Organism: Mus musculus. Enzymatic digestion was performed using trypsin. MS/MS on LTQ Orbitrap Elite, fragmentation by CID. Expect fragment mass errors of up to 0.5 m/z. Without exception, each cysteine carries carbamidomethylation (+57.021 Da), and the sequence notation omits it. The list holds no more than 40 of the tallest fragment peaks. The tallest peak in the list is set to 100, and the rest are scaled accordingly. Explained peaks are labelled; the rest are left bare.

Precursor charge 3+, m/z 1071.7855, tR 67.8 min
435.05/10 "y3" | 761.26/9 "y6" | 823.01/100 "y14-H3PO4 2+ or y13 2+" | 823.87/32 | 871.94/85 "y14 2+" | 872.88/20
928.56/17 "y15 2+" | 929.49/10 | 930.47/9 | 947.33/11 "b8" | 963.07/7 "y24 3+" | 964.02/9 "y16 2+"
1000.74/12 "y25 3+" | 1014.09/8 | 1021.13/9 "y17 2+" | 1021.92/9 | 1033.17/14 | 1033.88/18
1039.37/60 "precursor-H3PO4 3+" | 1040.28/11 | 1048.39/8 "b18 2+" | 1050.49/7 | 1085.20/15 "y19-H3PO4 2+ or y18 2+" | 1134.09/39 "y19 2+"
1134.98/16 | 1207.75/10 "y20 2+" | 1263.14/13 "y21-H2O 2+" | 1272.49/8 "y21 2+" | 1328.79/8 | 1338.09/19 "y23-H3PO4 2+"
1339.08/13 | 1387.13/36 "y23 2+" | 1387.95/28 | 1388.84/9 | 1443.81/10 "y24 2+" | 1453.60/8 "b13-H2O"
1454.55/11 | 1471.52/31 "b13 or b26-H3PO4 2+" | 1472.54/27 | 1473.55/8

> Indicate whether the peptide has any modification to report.
Yep: oxidation on M8 and phosphorylation on S15.

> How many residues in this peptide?
Peptide length = 27 residues.

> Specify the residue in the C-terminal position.
It is arginine (R).

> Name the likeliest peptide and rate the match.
{"VDIITEEM(ox)PENALPS(ph)DEDDKDPNDPYR": "95%"}

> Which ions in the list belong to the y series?
y3, y6, y14, y15, y16, y17, y19, y20, y21, y23, y24 and y25.

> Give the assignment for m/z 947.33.
The ion at m/z 947.33 is b8, corresponding to the first 8 residues (VDIITEEM), charge 1+.